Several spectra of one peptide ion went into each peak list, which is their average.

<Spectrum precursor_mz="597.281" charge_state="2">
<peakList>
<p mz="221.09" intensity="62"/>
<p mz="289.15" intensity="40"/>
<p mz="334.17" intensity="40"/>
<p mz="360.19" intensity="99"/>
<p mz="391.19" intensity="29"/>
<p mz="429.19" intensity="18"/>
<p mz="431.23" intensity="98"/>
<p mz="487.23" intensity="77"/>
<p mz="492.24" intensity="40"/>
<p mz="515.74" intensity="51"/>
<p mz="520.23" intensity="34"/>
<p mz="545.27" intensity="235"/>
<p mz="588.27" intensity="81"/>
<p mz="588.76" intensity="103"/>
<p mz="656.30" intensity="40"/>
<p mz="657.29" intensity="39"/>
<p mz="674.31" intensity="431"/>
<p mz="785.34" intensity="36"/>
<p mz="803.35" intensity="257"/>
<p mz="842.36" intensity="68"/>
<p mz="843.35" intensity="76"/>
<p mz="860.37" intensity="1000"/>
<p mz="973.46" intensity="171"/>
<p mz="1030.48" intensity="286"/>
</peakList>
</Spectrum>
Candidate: YGLGEENAANR
Estimated confidence: confident
Modified residues: none; Stretches of unproven order: N10-R11
Fragment annotation: 221.09 -> b2; 289.15 -> y2; 334.17 -> b3; 360.19 -> y3; 391.19 -> b4; 429.19 -> int. LGEE; 431.23 -> y4; 487.23 -> y9++; 492.24 -> a5; 515.74 -> y10++; 520.23 -> b5; 545.27 -> y5; 588.27 -> p-H2O++; 588.76 -> p-NH3++; 656.30 -> y6-H2O; 657.29 -> y6-NH3; 674.31 -> y6; 785.34 -> y7-H2O; 803.35 -> y7; 842.36 -> y8-H2O; 843.35 -> y8-NH3; 860.37 -> y8; 973.46 -> y9; 1030.48 -> y10

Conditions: Sample source (organism): Zea mays. Fragmentation was carried out by CID.